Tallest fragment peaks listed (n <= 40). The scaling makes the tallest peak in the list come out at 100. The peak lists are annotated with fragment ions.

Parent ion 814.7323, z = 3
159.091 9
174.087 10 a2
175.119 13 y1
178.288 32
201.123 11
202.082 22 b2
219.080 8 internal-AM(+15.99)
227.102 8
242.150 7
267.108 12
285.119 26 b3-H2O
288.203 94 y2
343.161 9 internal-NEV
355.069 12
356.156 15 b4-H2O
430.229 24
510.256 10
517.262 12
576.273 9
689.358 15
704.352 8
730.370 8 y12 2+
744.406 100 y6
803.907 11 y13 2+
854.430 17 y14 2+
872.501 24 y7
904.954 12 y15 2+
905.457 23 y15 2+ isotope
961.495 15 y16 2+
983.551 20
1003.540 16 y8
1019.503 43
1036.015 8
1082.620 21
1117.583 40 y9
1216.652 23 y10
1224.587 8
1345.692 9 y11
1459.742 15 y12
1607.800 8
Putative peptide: NSTAM(+15.99)LTTFNEVNMKPIMDLR
Assignment confidence: 99%
Monoisotopic mass: 2441.1753 Da; Explained intensity: 65%; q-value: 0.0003; Protein match: Dihydrolipoyllysine-residue succinyltransferase component of 2-oxoglutarate dehydrogenase complex (sucB, P0AFG7); Residues: 197-217; Protein's organism: Escherichia coli; Order taken from the database: N1-S2, T3-M5, P16-D19

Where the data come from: This sample is of Escherichia coli origin. Sample details: run type: fraction series; strain: K12; material: affinity pull-down eluate from cell lysate; genotype: SPA-tagged yacL; treatment: anti-FLAG pull-down, bait YacL; extract: sulfo-SDA crosslinked tryptic peptides, peptide size exclusion fraction; fraction: SEC fraction 08. The proteins underwent trypsin digestion. MS instrument: Orbitrap Fusion Lumos.